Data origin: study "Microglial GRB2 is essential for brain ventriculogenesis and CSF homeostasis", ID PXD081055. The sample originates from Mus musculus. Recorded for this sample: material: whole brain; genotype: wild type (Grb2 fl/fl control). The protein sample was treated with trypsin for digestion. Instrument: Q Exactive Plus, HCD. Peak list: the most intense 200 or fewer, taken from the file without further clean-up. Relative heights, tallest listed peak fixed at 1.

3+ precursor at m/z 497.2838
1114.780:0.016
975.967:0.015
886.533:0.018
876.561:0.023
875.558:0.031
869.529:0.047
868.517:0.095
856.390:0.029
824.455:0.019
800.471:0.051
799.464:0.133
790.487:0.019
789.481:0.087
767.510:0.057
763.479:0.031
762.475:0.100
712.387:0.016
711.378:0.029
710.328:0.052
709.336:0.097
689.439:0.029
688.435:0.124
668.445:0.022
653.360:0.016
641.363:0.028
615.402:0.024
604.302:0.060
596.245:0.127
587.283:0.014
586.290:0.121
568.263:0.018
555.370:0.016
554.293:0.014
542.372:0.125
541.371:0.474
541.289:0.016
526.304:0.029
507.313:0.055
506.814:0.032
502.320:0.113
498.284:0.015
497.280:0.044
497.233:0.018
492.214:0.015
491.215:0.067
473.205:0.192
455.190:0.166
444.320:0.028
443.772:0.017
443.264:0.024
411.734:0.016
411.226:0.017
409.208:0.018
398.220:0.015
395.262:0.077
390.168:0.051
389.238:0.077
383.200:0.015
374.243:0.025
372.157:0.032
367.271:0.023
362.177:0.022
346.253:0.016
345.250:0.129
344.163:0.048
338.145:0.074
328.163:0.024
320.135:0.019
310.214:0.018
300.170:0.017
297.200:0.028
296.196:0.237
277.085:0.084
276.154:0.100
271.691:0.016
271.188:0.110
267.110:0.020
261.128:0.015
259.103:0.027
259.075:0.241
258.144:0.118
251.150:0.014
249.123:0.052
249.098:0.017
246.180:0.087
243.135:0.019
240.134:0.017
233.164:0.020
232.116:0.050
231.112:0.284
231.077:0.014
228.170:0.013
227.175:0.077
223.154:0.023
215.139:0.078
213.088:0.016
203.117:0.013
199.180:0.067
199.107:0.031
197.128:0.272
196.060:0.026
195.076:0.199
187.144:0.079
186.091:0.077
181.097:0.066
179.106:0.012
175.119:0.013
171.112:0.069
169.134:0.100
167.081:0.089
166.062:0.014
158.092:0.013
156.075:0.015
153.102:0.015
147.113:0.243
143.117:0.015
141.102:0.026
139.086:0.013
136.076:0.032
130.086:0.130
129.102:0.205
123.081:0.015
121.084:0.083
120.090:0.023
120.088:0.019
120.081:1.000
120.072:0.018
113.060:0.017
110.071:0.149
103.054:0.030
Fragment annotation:
147.113	y(1) +K
246.180	y(2) +V
345.250	y(3) +V
444.320	y(4) +V
541.371	y(5) +P
271.188	y(5)++
688.435	y(6) +F
789.481	y(7) +T
886.533	y(8) +P
443.772	y(8)++
277.085	b(2) +EM(ox)
390.168	b(3) +L
491.215	b(4) +T
604.302	b(5) +L
129.102	y(1)-H2O
130.086	y(1)-NH3
228.170	y(2)-H2O
868.517	y(8)-H2O
213.088	b(2)-CH4SO
259.075	b(2)-H2O
372.157	b(3)-H2O
473.205	b(4)-H2O
586.290	b(5)-H2O
362.177	a(3)
497.280	precursor+++
169.134	internal-PV-CO
171.112	internal-PT-CO
181.097	internal-PT-H2O
187.144	internal-LT-CO
197.128	internal-PV
199.107	internal-PT
215.139	internal-LT
231.112	internal-TF-H2O
249.123	internal-TF
261.128	internal-M(ox)L
296.196	internal-PVV
395.262	internal-PVVV
443.264	internal-FPVV
641.363	internal-PTFPVV
120.081	immonium F
121.084	immonium F isotope
232.116	internal-TF-H2O isotope
271.691	y(5)++ isotope
297.200	internal-PVV isotope
346.253	y(3) isotope
492.214	b(4) isotope
542.372	y(5) isotope
689.439	y(6) isotope
790.487	y(7) isotope
Assignment: EM(ox)LTLPTFPVVVK, probability 99%
Mods: oxidation on M2 | Elemental formula: C70H116N14O19S | Calculated mass: 1488.8262 Da | Error: +2.3 ppm | Matched intensity: 63% | From protein: Synapsin-2 (Syn2, Q64332) | Location: 258-270 | Residues whose order the peaks leave open: E1-M2